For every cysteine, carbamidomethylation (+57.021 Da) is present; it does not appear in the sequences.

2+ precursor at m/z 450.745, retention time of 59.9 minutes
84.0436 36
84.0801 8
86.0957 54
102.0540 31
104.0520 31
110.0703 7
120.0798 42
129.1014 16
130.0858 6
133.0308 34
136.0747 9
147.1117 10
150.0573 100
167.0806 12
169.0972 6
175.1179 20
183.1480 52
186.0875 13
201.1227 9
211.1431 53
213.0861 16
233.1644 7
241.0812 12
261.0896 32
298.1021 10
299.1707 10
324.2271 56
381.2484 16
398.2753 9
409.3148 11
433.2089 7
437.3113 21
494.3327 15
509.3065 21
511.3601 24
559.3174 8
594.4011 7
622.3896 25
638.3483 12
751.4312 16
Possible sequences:
  IPLLGQEM (prob. 98%)
Modifications: none | Calculated monoisotopic mass: 899.4786 Da | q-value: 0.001 | Source protein: S-layer protein (slp, Q6M088) | Protein positions: 251-258 | Precursor neutral mass: 899.475 Da | Specificity: one end was not made by the enzyme
What each peak is: 84.0436 = imm E-H2O, 86.0957 = imm L/I, 102.0540 = imm E, 104.0520 = imm M, 150.0573 = y1+, 183.1480 = a2+, 186.0875 = GQ internal, 211.1431 = b2+, 261.0896 = y2-H2O+, 299.1707 = LGQ internal, 324.2271 = b3+, 381.2484 = PLLG internal, 409.3148 = a4+, 437.3113 = b4+, 494.3327 = b5+, 509.3065 = PLLGQ internal, 622.3896 = b6+, 638.3483 = PLLGQE internal, 751.4312 = b7+

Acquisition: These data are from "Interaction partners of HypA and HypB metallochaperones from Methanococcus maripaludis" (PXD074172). Taxon: Methanococcus maripaludis. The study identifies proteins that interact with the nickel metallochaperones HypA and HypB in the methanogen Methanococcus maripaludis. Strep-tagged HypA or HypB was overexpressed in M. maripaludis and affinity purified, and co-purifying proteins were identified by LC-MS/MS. Experimental condition: material: Strep-Tactin affinity-purified protein complexes. Proteins were cut into peptides with trypsin. The mass spectrometer was Orbitrap Fusion Lumos.